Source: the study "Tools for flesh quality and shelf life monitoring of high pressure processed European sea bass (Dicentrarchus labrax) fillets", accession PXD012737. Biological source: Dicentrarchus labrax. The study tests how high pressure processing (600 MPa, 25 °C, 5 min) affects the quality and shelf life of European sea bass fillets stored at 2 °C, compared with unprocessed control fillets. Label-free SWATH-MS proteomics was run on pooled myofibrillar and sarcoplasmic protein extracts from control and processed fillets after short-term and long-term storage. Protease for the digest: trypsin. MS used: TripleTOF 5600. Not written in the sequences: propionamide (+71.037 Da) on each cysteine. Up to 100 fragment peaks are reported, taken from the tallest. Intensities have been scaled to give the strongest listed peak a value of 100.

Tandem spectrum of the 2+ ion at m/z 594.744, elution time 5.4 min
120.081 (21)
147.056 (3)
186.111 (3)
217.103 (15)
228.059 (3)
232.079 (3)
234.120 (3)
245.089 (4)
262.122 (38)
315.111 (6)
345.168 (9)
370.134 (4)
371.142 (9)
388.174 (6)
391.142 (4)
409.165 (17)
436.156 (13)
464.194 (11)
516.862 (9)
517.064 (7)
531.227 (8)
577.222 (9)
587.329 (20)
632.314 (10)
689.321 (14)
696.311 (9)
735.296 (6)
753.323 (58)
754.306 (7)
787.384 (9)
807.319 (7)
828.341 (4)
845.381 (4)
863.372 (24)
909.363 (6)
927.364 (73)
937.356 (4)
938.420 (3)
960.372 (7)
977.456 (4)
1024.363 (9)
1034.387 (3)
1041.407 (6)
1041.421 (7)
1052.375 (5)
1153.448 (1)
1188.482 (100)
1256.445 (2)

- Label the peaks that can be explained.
  y5 at 696.311 | y6 +G at 753.323 | y7(2+) +C at 464.194 | y8 +N at 1041.407 | b2 +FN at 262.122 | b3 +C at 436.156 | b7 at 927.364 | y5-CH4SO at 632.314 | y7-H2O at 909.363 | b2-NH3 at 245.089 | b5-NH3 at 577.222 | b8-H2O at 1024.363 | a2 at 234.120 | CG internal at 232.079 | imm. F at 120.081

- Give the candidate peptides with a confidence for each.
  FNCGTWM(+15.99)DK [secure]

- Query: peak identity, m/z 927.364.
  That's b7 at m/z 927.364, in other words the first 7 residues (FNCGTWM), charge 1+.

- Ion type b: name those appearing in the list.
  b2, b3 and b7.

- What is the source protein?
  Glycogen debranching enzyme (agla, A0A8C4DB78), residues 1260 to 1268; number of other genes with the same peptide: 1.